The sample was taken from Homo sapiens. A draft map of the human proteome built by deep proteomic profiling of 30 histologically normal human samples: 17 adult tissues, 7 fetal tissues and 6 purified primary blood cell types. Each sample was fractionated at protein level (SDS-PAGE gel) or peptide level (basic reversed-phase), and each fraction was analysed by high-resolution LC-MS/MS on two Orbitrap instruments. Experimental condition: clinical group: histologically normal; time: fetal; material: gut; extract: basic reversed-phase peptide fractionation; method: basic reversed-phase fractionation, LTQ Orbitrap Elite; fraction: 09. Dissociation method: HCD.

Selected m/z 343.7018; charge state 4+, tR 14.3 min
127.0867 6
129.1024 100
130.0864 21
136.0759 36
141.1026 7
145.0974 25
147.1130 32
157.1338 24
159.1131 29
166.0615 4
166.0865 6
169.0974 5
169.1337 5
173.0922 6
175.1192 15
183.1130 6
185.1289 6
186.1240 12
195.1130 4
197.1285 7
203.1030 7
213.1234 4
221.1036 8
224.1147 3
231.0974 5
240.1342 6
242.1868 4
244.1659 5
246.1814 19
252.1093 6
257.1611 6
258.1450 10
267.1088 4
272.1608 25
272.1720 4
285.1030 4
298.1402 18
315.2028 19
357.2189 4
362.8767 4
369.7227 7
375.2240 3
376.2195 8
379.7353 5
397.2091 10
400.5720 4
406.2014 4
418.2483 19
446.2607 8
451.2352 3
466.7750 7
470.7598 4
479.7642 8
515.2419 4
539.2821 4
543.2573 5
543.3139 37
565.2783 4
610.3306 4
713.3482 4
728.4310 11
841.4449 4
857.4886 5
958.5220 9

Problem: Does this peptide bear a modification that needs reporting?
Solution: No reportable modification.

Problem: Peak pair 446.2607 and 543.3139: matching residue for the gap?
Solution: The gap comes to 97.0532. The residue that fits is proline (P), residue mass 97.0528.

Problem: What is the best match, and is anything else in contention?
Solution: TAIKTEGKPAEVK (high, 99%)

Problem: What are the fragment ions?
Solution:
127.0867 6 ?
129.1024 100 y1-18
130.0864 21 y1-17
136.0759 36 ?
141.1026 7 ?
145.0974 25 a2
147.1130 32 y1
157.1338 24 ?
159.1131 29 ?
166.0615 4 ?
166.0865 6 ?
169.0974 5 ?
169.1337 5 ?
173.0922 6 b2
175.1192 15 ?
183.1130 6 ?
185.1289 6 ?
186.1240 12 ?
195.1130 4 ?
197.1285 7 ?
203.1030 7 ?
213.1234 4 ?
221.1036 8 ?
224.1147 3 ?
231.0974 5 ?
240.1342 6 ?
242.1868 4 ?
244.1659 5 ?
246.1814 19 y2
252.1093 6 ?
257.1611 6 ?
258.1450 10 ?
267.1088 4 ?
272.1608 25 y5^2+
272.1720 4 ?
285.1030 4 ?
298.1402 18 internal PAE
315.2028 19 ?
357.2189 4 ?
362.8767 4 y10^3+
369.7227 7 ?
375.2240 3 y3
376.2195 8 ?
379.7353 5 ?
397.2091 10 internal PAEV
400.5720 4 y11^3+
406.2014 4 ?
418.2483 19 ?
446.2607 8 y4
451.2352 3 ?
466.7750 7 ?
470.7598 4 y9-18^2+
479.7642 8 y9^2+
515.2419 4 ?
539.2821 4 ?
543.2573 5 ?
543.3139 37 y5
565.2783 4 ?
610.3306 4 ?
713.3482 4 ?
728.4310 11 y7
841.4449 4 ?
857.4886 5 ?
958.5220 9 y9

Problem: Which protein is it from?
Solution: Microtubule-associated protein 4 (MAP4, P27816), residues 835 to 847.